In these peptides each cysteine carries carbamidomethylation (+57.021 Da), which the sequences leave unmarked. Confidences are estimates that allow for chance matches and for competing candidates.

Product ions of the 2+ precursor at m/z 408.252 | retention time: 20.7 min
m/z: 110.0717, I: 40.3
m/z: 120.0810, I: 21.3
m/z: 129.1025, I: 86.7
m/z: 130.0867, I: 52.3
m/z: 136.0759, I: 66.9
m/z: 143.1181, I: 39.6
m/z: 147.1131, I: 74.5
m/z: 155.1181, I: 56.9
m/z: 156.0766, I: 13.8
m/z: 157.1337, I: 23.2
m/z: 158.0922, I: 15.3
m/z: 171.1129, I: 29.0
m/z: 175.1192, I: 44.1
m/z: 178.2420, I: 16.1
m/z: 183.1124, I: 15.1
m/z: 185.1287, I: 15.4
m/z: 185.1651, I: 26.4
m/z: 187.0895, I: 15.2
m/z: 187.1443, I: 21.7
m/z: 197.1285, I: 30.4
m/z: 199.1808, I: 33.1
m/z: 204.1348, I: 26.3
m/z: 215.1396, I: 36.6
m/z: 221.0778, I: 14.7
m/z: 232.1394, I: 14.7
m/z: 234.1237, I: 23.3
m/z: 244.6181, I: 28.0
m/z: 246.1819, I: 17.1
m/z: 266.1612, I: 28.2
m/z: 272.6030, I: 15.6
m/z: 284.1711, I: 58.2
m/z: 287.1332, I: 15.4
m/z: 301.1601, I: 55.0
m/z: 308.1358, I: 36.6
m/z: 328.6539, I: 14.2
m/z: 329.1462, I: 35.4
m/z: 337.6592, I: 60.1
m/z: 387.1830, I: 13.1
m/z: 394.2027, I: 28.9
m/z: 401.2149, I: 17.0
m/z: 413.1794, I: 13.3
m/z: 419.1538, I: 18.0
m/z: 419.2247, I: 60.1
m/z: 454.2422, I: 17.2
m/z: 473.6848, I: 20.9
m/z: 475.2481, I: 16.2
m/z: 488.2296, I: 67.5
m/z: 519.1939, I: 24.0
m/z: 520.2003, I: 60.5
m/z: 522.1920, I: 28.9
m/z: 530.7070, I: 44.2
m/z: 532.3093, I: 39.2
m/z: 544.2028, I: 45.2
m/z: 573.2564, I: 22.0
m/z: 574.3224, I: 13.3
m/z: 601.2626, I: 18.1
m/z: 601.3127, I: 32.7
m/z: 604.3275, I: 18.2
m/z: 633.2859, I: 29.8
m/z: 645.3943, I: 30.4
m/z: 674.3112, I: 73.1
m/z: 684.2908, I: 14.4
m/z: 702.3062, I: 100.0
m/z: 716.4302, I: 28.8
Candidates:
* VALISQGK	near certain, 99%
PTMs: none
Backbone bonds with an ion: 6 of 7
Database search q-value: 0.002
Neutral mass: 814.489 Da
Order not shown by the fragments: S5-Q6
Peak identities:
m/z: 110.0717, I: 40.3, label: ?
m/z: 120.0810, I: 21.3, label: ?
m/z: 129.1025, I: 86.7, label: y1-18
m/z: 130.0867, I: 52.3, label: y1-17
m/z: 136.0759, I: 66.9, label: ?
m/z: 143.1181, I: 39.6, label: a2
m/z: 147.1131, I: 74.5, label: y1
m/z: 155.1181, I: 56.9, label: ?
m/z: 156.0766, I: 13.8, label: ?
m/z: 157.1337, I: 23.2, label: ?
m/z: 158.0922, I: 15.3, label: ?
m/z: 171.1129, I: 29.0, label: b2
m/z: 175.1192, I: 44.1, label: ?
m/z: 178.2420, I: 16.1, label: ?
m/z: 183.1124, I: 15.1, label: ?
m/z: 185.1287, I: 15.4, label: ?
m/z: 185.1651, I: 26.4, label: ?
m/z: 187.0895, I: 15.2, label: ?
m/z: 187.1443, I: 21.7, label: ?
m/z: 197.1285, I: 30.4, label: ?
m/z: 199.1808, I: 33.1, label: ?
m/z: 204.1348, I: 26.3, label: y2
m/z: 215.1396, I: 36.6, label: ?
m/z: 221.0778, I: 14.7, label: ?
m/z: 232.1394, I: 14.7, label: ?
m/z: 234.1237, I: 23.3, label: ?
m/z: 244.6181, I: 28.0, label: ?
m/z: 246.1819, I: 17.1, label: ?
m/z: 266.1612, I: 28.2, label: ?
m/z: 272.6030, I: 15.6, label: ?
m/z: 284.1711, I: 58.2, label: ?
m/z: 287.1332, I: 15.4, label: ?
m/z: 301.1601, I: 55.0, label: ?
m/z: 308.1358, I: 36.6, label: ?
m/z: 328.6539, I: 14.2, label: ?
m/z: 329.1462, I: 35.4, label: ?
m/z: 337.6592, I: 60.1, label: ?
m/z: 387.1830, I: 13.1, label: ?
m/z: 394.2027, I: 28.9, label: ?
m/z: 401.2149, I: 17.0, label: y4-18
m/z: 413.1794, I: 13.3, label: ?
m/z: 419.1538, I: 18.0, label: ?
m/z: 419.2247, I: 60.1, label: y4
m/z: 454.2422, I: 17.2, label: ?
m/z: 473.6848, I: 20.9, label: ?
m/z: 475.2481, I: 16.2, label: ?
m/z: 488.2296, I: 67.5, label: ?
m/z: 519.1939, I: 24.0, label: ?
m/z: 520.2003, I: 60.5, label: ?
m/z: 522.1920, I: 28.9, label: ?
m/z: 530.7070, I: 44.2, label: ?
m/z: 532.3093, I: 39.2, label: y5
m/z: 544.2028, I: 45.2, label: ?
m/z: 573.2564, I: 22.0, label: ?
m/z: 574.3224, I: 13.3, label: ?
m/z: 601.2626, I: 18.1, label: ?
m/z: 601.3127, I: 32.7, label: ?
m/z: 604.3275, I: 18.2, label: ?
m/z: 633.2859, I: 29.8, label: ?
m/z: 645.3943, I: 30.4, label: y6
m/z: 674.3112, I: 73.1, label: ?
m/z: 684.2908, I: 14.4, label: ?
m/z: 702.3062, I: 100.0, label: ?
m/z: 716.4302, I: 28.8, label: y7

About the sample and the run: The sample was sourced from Moorella thermoacetica ATCC 39073. The sample: strain: ATCC 39073. Enzyme used for proteolysis: trypsin. Recorded with HCD fragmentation (instrument: Orbitrap Fusion Lumos).